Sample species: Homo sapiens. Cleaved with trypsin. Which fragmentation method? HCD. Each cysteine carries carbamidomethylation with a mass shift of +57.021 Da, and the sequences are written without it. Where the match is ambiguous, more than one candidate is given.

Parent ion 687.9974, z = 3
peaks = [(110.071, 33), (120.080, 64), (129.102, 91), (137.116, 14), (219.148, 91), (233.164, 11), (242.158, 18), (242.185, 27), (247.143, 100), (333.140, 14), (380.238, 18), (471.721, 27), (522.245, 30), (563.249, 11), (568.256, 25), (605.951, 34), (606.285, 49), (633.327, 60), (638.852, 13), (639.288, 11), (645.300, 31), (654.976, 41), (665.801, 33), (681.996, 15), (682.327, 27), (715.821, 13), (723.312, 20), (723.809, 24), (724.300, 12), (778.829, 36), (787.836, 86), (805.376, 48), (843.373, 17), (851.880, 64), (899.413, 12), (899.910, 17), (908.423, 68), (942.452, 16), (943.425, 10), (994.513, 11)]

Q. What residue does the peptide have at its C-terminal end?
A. K, that is, lysine.

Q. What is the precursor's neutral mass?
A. Computed: 2060.970 Da. Method: (m/z − 1.00728) × 3.

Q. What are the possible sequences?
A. VFLKEDTGETHGDTRNDK (0.99)

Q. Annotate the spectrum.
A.
y_5	633.327
y_7 +GD	805.376
y_8++ +H	471.721
y_9++ +T	522.245
y_12++ +TGE	665.801
y_13++ +D	723.312
y_14++ +E	787.836
y_15++ +K	851.880
y_15+++	568.256
y_16++ +L	908.423
y_16+++	605.951
y_17+++ +F	654.976
b_2 +VF	247.143
y_1-H2O	129.102
y_14-H2O++	778.829
y_15-NH3++	843.373
y_16-H2O++	899.413
y_16-NH3++	899.910
a_2	219.148
precursor-H2O+++	681.996
precursor-NH3+++	682.327
LK internal	242.185
imm. H	110.071
imm. F	120.080
y_16+++ 13C	606.285
y_13++ 13C	723.809